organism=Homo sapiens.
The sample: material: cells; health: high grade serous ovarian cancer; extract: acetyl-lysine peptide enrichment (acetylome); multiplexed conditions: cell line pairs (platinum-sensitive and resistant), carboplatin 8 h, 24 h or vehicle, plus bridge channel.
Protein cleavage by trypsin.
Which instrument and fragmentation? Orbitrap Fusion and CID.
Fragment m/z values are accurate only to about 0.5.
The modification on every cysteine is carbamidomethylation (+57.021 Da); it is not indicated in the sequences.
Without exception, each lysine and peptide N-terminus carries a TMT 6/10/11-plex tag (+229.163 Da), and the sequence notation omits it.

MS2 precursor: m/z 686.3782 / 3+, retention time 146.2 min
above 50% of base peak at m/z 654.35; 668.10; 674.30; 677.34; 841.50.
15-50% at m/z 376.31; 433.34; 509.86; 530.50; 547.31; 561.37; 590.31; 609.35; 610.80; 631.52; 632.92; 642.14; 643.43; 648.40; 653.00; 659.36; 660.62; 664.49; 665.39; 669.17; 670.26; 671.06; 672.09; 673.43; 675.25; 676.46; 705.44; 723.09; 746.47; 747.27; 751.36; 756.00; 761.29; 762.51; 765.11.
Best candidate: GAM[+15.9949]GIMLVYDITNGK
Posterior probability: 0.65
Also possible: GAMGIM[+15.9949]LVYDITNGK (0.20)
Same sequence; the site is what is uncertain.
Observed mass: 2056.113 Da
Assigned peaks (first sequence):
m/z 841.50: b14++
m/z 509.86: b8++
m/z 648.40: y4
m/z 756.00: b12++
m/z 376.31: y1
m/z 433.34: y2
m/z 705.44: b11++
m/z 547.31: y3
m/z 761.29: y5